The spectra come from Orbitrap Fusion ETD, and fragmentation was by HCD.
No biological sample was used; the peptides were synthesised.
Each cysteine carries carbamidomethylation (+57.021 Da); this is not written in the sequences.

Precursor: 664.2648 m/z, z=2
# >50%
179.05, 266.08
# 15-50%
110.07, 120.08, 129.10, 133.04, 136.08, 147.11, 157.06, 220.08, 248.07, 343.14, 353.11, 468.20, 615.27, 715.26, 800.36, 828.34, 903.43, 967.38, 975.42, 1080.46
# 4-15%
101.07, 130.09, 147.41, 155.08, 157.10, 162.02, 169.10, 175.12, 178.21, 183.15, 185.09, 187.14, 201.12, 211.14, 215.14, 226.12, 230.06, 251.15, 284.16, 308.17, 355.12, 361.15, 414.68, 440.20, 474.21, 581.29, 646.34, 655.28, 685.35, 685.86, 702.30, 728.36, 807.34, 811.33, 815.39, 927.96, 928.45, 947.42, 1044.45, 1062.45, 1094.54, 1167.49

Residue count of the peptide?
Number of residues: 11.

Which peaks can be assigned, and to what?
- 179.05: y(1)
- 266.08: y(2)
- 248.07: b(2)
- 110.07: immonium H
- 133.04: a(1)
- 120.08: immonium F
- 967.38: y(8)
- 828.34: b(7)
- 343.14: b(3)-H2O
- 220.08: a(2)
- 715.26: b(6)
- 975.42: b(8)
- 353.11: y(3)
- 800.36: a(7)
- 1080.46: y(9)
- 468.20: internal ICGH
- 361.15: b(3)
- 230.06: b(2)-H2O
- 1044.45: b(9)-H2O
- 251.15: internal HL
- 807.34: y(7)
- 1062.45: b(9)
- 947.42: a(8)
- 355.12: internal CGH
- 308.17: internal GHL
- 201.12: internal SI
- 414.68: b(7)^2
- 1167.49: y(10)

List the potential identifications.
CSICGHLFSSC
Certainty: 0.99
Next best: none

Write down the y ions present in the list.
y1, y2, y3, y7, y8, y9 and y10.

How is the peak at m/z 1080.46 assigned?
m/z 1080.46 is y(9): the last 9 residues (ICGHLFSSC), charge 1+.

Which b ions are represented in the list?
b2, b3, b6, b7, b8 and b9.

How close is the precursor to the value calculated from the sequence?
Error in ppm: -0.4 (calculated m/z 664.2650).